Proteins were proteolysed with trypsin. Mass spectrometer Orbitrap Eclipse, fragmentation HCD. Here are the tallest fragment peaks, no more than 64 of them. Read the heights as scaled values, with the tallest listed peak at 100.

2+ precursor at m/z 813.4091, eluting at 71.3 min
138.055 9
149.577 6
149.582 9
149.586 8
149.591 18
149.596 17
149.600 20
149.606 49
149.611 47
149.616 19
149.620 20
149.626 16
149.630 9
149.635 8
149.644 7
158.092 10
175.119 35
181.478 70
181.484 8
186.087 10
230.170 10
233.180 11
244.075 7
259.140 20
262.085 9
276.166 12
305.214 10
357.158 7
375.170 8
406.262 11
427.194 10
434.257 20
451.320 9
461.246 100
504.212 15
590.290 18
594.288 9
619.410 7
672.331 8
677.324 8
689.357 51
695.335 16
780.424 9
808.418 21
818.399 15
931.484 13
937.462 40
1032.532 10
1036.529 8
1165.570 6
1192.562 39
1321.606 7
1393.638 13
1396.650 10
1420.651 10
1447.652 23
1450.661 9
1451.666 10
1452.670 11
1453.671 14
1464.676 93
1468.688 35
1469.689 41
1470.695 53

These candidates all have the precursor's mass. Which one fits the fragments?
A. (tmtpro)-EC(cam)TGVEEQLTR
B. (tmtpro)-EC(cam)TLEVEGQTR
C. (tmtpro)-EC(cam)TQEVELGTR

The answer is B.

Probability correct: 0.99
Fragment ions: 461.246 y4; 689.357 y6; 937.462 b5; 1192.562 y10; 175.119 y1; 808.418 b4; 259.140 y2-NH3; 434.257 b1; 590.290 y5; 695.335 b3; 818.399 y7; 504.212 internal C(cam)TLE; 931.484 y8; 276.166 y2; 406.262 a1; 305.214 intact tag; 158.092 y1-NH3; 1032.532 y9; 780.424 a4; 594.288 b2; 1036.529 b6; 677.324 b3-H2O; 672.331 y6-NH3; 375.170 internal C(cam)TL; 357.158 internal C(cam)TL-H2O; 1165.570 b7